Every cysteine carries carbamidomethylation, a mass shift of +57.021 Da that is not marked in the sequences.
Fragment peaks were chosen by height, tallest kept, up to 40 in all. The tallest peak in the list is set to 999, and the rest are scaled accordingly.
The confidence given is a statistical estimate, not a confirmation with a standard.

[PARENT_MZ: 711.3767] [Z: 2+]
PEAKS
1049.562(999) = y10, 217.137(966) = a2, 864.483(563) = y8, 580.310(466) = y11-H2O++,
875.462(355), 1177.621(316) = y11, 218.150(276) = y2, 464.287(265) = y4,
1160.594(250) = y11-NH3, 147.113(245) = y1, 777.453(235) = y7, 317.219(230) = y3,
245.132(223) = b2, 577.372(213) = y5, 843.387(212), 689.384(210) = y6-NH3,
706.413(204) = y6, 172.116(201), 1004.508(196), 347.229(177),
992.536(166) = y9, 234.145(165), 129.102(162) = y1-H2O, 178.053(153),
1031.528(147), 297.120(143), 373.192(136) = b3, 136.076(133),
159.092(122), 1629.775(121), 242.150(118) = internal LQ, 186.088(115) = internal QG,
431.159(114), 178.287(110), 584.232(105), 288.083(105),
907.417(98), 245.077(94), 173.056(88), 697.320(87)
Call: MLQGQSAELFVAK
Probability correct: 99%
Modifications: none
Formula: C63H104N16O19S
Calculated mass: 1420.7384 Da
Mass error: +0.3 ppm
Explained intensity: 68%
Bonds covered: 11 of 12
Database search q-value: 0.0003
Protein's organism: Mus musculus
Precursor neutral mass: 1420.739 Da
Stretches of unproven order: M1-L2

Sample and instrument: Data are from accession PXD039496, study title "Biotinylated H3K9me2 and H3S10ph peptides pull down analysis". Biological source: Mus musculus. Mouse spermatogonial stem cells were differentiated in vitro for 48 h by co-culture with testicular somatic cells, and lysates were used for pull-down with biotinylated histone H3 peptides. Unmodified H3, H3K9me2 and H3S10ph peptide baits (three replicates each) were compared to identify modification-specific binding proteins. Recorded for this sample: strain: EGFP-SSC cell line; material: spermatogonial stem cell lysate; treatment: H3S10ph peptide bait; time: 48 h differentiation co-culture; extract: biotin-streptavidin peptide pull-down, on-bead digest. Proteins were cut into peptides with trypsin. The experiment used Orbitrap Fusion Lumos as its mass spectrometer. Note that fragments of known charge are reported as if singly charged.